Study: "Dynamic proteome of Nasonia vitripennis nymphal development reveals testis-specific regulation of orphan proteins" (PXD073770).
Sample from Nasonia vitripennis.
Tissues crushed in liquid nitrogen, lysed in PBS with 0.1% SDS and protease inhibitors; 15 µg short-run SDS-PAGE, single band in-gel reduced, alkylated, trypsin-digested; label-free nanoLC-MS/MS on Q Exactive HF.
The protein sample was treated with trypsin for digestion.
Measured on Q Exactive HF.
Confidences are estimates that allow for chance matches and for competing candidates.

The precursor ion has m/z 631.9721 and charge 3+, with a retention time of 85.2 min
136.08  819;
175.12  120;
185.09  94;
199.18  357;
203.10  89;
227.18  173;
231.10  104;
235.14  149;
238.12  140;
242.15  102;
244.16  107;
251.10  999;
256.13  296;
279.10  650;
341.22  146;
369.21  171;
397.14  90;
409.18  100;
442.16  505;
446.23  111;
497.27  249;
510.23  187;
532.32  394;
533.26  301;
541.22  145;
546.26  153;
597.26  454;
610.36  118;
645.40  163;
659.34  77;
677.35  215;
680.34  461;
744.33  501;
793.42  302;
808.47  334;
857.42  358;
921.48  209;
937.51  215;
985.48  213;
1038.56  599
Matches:
  DYYVPSALQLFSTSM(ox)R - 0.99
Mods: oxidation on M15
Formula: C85H128N20O27S
Precursor mass error: -1.8 ppm
Explained intensity: 69%
Backbone bonds with an ion: 10 of 15
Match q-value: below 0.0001
Measured neutral mass: 1892.894 Da
Order taken from the database: D1-Y2, P5-L8, S14-M15
Ions assigned:
136.08  Imm-Y
175.12  y1
185.09  int. PS
238.12  int. PSA-H2O
242.15  int. LQ
251.10  a2
256.13  int. PSA
279.10  b2
369.21  int. PSAL
409.18  y3
442.16  b3
446.23  y4-CH4SO
497.27  int. PSALQ
510.23  y4
541.22  b4
597.26  y5
610.36  int. PSALQL
677.35  y12++
680.34  y6-CH4SO
744.33  y6
793.42  y7-CH4SO
857.42  y7
921.48  y8-CH4SO
985.48  y8
Likely also present: LLTEYLPFLR/2 at m/z 632.87, with b2 227.18, y4 532.32, y6 808.47, y7 937.51, y8 1038.56